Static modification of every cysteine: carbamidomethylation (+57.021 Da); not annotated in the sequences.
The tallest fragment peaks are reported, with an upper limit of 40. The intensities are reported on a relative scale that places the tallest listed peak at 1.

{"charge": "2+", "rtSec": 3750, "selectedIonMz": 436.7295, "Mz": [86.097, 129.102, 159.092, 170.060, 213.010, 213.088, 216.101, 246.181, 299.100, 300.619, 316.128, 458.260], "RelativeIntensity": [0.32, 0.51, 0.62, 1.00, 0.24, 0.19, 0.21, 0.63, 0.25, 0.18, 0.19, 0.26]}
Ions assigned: 246.181 = y2 +VK; 458.260 = y4 +PD; 316.128 = b2 +WE; 129.102 = y1-H2O; 159.092 = immonium W
Putative IDs:
* WEVPDVK: very strong, 99%
Monoisotopic mass: 871.4440 Da | Mass error: +0.5 ppm | Explained intensity: 48% | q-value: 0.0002 | Precursor neutral mass: 871.444 Da | Stretches of unproven order: W1-E2, P4-D5, V6-K7

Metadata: The specimen is from Microbacterium sp. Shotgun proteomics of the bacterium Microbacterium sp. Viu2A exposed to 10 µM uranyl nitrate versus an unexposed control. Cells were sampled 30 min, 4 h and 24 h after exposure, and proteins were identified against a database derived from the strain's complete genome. Sample conditions: strain: Viu2A. Digestion: trypsin. The data come from Q Exactive HF.